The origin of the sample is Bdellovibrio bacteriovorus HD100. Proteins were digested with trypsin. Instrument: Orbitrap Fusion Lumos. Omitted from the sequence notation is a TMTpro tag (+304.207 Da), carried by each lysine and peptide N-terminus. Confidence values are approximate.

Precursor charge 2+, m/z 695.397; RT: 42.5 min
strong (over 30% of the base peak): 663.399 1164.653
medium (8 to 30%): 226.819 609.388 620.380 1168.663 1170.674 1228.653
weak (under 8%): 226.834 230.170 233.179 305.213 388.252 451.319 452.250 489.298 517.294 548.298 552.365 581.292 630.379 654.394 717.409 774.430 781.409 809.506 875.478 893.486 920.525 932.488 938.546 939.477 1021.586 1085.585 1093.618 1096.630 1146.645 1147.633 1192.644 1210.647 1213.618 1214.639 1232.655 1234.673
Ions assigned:
451.319	y1+ +K
552.365	y2+ +T
609.388	y3+ +G
809.506	y5+ +LS
938.546	y6+ +E
452.250	b1+ +M(ox)
581.292	b2+ +E
781.409	b4+ +LS
939.477	b6+ +GT
517.294	b2-CH4SO+
630.379	b3-CH4SO+
717.409	b4-CH4SO+
774.430	b5-CH4SO+
875.478	b6-CH4SO+
663.399	precursor-CH4SO++
305.213	cleaved tag
Suggested sequence: M(ox)ELSGTK
Match probability: 0.90
Calculated monoisotopic mass: 1388.7830 Da | Bonds covered: 5 of 6 | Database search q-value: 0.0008 | Protein: Large ribosomal subunit protein uL13 (rplM, Q6MQH5) | Precursor neutral mass: 1388.779 Da